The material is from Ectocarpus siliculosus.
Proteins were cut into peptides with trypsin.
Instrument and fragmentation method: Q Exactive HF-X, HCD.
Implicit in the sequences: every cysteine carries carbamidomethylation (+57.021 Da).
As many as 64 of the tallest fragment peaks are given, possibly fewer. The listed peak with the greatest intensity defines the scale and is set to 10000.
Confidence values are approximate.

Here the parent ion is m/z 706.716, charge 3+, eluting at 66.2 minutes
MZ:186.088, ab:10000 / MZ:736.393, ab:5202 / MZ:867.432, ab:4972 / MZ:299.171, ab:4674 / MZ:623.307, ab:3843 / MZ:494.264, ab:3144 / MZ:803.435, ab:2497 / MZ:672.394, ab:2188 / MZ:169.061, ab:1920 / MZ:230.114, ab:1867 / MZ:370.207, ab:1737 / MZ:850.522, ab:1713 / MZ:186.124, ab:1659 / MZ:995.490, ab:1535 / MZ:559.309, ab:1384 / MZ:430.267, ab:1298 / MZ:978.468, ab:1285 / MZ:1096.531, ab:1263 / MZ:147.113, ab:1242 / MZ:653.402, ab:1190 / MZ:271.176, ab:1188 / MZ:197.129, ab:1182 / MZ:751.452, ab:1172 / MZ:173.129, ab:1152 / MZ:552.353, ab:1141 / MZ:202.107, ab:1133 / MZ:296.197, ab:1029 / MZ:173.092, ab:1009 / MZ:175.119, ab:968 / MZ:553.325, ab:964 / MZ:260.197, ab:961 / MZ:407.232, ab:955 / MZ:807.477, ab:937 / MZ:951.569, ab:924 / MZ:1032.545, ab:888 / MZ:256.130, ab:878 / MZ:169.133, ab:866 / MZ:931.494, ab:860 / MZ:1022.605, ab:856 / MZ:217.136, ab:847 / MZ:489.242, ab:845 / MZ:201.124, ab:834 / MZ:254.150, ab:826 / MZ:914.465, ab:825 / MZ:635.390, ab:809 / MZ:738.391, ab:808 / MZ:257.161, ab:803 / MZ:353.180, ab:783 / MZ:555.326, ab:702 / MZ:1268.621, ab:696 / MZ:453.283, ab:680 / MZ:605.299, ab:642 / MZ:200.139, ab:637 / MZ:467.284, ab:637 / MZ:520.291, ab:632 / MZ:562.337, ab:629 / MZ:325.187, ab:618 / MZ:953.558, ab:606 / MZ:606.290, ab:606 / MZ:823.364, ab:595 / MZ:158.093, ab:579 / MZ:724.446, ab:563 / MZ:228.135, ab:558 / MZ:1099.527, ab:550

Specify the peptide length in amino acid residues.
The peptide has 20 residues.

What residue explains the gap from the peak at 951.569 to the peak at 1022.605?
Measured gap 71.036 versus residue mass 71.037: a match to alanine (A).

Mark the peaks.
147.113 = y1, 260.197 = y2, 407.232 = y3, 494.264 = y4, 623.307 = y5, 736.393 = y6, 867.432 = y7, 995.490 = y8, 1096.531 = y9, 1268.621 = y11, 186.088 = b2, 299.171 = b3, 370.207 = b4, 555.326 = b6, 751.452 = b8, 850.522 = b9, 951.569 = b10, 1022.605 = b11, 430.267 = y4-CH4SO, 559.309 = y5-CH4SO, 605.299 = y5-H2O, 672.394 = y6-CH4SO, 803.435 = y7-CH4SO, 931.494 = y8-CH4SO, 978.468 = y8-NH3, 489.242 = y8-H2O^2, 1032.545 = y9-CH4SO, 169.061 = b2-NH3, 353.180 = b4-NH3, 467.284 = b10-H2O^2, 553.325 = b12-H2O^2, 158.093 = a2, 271.176 = a3, 169.133 = int PV-CO, 173.092 = int TA, 173.129 = int VT-CO, 186.124 = int GK, 197.129 = int PV, 200.139 = int NI-CO, 201.124 = int VT, 228.135 = int NI, 230.114 = int TQ, 257.161 = int AGK, 296.197 = int PVV

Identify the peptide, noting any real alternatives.
ANIAGKPVVTATQMLESM(ox)IK [0.99]

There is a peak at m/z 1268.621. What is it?
Ion y11 is the peak at m/z 1268.621: the last 11 residues (TATQMLESMIK), charge 1+.

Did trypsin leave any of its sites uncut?
None were missed.

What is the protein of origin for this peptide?
Pyruvate kinase (Esi_0349_0012, D7FYR2), residues 290 to 309.